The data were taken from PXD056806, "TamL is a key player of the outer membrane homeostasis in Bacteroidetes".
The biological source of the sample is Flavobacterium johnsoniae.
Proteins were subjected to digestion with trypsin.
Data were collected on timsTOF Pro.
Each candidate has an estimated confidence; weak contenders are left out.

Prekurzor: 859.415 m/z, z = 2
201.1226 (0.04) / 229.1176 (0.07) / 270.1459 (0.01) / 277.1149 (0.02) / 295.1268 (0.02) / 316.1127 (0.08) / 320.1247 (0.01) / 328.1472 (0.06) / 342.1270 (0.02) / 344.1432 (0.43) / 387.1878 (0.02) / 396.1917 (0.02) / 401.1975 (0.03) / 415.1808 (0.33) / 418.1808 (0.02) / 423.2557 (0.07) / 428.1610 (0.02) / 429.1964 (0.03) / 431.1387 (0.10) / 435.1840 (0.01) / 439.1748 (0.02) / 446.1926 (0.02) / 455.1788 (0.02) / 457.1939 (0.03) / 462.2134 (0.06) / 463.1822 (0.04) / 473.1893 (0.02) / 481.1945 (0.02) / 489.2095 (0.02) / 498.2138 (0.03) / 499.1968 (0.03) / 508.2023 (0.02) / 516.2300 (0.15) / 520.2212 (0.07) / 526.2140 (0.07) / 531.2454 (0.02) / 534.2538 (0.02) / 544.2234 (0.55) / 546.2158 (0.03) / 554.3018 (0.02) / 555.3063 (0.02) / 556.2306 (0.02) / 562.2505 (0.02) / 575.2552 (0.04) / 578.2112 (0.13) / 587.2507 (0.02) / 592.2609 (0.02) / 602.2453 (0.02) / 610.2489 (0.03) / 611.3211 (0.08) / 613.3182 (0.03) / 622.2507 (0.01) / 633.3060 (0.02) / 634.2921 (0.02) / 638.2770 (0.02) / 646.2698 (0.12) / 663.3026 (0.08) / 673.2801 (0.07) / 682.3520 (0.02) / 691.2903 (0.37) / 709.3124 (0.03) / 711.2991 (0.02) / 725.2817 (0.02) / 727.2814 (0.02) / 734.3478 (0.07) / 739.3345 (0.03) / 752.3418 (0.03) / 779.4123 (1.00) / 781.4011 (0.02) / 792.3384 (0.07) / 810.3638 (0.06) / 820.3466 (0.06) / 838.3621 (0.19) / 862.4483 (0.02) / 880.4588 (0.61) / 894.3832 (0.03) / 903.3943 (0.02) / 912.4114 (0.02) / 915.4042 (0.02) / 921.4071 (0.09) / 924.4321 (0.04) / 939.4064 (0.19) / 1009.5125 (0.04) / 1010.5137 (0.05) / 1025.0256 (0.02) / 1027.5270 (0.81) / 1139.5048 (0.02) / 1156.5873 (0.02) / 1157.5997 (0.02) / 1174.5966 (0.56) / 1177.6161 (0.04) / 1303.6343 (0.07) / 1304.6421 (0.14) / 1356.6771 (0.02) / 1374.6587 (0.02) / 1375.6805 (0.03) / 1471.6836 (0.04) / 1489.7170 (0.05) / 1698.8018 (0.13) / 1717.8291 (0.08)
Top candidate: DLDAEFFTPAGMYIK
Probability correct: 0.99
Other candidates: nothing close
Molecular formula: C80H116N16O24S
Calculated mass: 1716.8069 Da
Cleavages seen: 11 of 14
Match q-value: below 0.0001
Protein match: DUF4302 domain-containing protein (SAMN05444388_11094, A0A1M5SQK9)
Position in protein: 404-418
Neutral mass: 1716.815 Da
Fragment annotation:
423.2557,y3
554.3018,y4
611.3211,y5
682.3520,y6
779.4123,y7
880.4588,y8
1027.5270,y9
1174.5966,y10
1303.6343,y11
1374.6587,y12
1489.7170,y13
229.1176,b2
344.1432,b3
415.1808,b4
544.2234,b5
691.2903,b6
838.3621,b7
939.4064,b8
862.4483,y8-H2O
1009.5125,y9-H2O
1010.5137,y9-NH3
1156.5873,y10-H2O
1356.6771,y12-H2O
1471.6836,y13-H2O
526.2140,b5-H2O
673.2801,b6-H2O
820.3466,b7-H2O
921.4071,b8-H2O
201.1226,a2
387.1878,a4
516.2300,a5
810.3638,a7
270.1459,int TPA
277.1149,int EF
316.1127,int DAE
396.1917,int FFT
429.1964,int LDAE
463.1822,int DAEF
520.2212,int PAGMY
633.3060,int PAGMYI
1157.5997,y10-H2O iso1